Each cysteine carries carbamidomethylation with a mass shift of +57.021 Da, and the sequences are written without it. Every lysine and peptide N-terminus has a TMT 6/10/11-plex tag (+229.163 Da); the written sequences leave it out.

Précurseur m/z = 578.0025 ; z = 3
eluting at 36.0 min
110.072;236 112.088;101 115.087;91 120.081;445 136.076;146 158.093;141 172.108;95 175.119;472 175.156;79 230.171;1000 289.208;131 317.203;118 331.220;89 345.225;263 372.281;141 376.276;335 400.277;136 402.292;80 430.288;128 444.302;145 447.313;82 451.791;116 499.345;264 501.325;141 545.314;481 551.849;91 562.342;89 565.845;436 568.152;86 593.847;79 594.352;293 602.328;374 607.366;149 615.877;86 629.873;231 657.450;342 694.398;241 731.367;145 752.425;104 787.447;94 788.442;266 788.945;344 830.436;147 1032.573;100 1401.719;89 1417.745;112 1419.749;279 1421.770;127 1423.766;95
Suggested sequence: SLDKVEQELGR, 0.99
Modifications: only the fixed ones; Monoisotopic mass: 1730.9932 Da; Error: -4.4 ppm; Share of listed intensity explained: 51%; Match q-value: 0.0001; Measured neutral mass: 1730.986 Da
Assigned peaks:
| m/z | ion |
|---|---|
| 175.12 | y1 |
| 345.23 | y3 |
| 602.33 | y5 |
| 731.37 | y6 |
| 830.44 | y7 |
| 594.35 | y8++ |
| 317.20 | b1 |
| 430.29 | b2 |
| 545.31 | b3 |
| 451.79 | b4++ |
| 501.33 | b5++ |
| 565.85 | b6++ |
| 629.87 | b7++ |
| 694.40 | b8++ |
| 158.09 | y1-NH3 |
| 289.21 | a1 |
| 402.29 | a2 |
| 112.09 | imm. R-NH3 |
| 230.17 | tag ion |

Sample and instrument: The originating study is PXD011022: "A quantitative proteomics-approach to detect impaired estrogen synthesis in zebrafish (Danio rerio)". Origin (species): Danio rerio. Proteins were subjected to digestion with trypsin. These spectra were measured on Q Exactive.